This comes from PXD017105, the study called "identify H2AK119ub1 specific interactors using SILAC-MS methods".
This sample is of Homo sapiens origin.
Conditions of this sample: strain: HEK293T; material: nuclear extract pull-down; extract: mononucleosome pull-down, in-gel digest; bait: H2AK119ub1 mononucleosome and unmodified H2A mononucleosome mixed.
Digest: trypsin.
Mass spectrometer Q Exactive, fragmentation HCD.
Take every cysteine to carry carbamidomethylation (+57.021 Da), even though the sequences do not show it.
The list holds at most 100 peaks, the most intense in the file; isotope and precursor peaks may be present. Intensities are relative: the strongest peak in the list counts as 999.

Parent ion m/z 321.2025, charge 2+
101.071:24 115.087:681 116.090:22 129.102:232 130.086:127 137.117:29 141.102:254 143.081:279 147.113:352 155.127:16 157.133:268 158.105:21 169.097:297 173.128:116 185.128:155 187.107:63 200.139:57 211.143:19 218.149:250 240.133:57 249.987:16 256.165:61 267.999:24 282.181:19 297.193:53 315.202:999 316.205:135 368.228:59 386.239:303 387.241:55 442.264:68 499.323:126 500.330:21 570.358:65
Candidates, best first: {"AALAPAK": "99%"}
Precursor mass error: -0.6 ppm | Share of listed intensity explained: 93% | Cleavages seen: 6 of 6 | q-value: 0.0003 | Protein match: Treacle protein (TCOF1, Q13428) | Position in protein: 898-904 | Protein's organism: Homo sapiens | Order not shown by the fragments: none
Peak identities: 115.09 is a(2), 116.09 is a(2) M+1, 129.10 is y(1)-H2O, 130.09 is y(1)-NH3, 141.10 is int(AP-CO), 143.08 is b(2), 147.11 is y(1), 157.13 is int(AL-CO), 169.10 is int(AP), 185.13 is int(AL), 200.14 is y(2)-H2O, 218.15 is y(2), 240.13 is int(APA), 256.17 is b(3), 282.18 is int(LAP), 297.19 is y(3)-H2O, 315.20 is y(3), 316.21 is y(3) M+1, 368.23 is y(4)-H2O, 386.24 is y(4), 387.24 is y(4) M+1, 499.32 is y(5), 500.33 is y(5) M+1, 570.36 is y(6)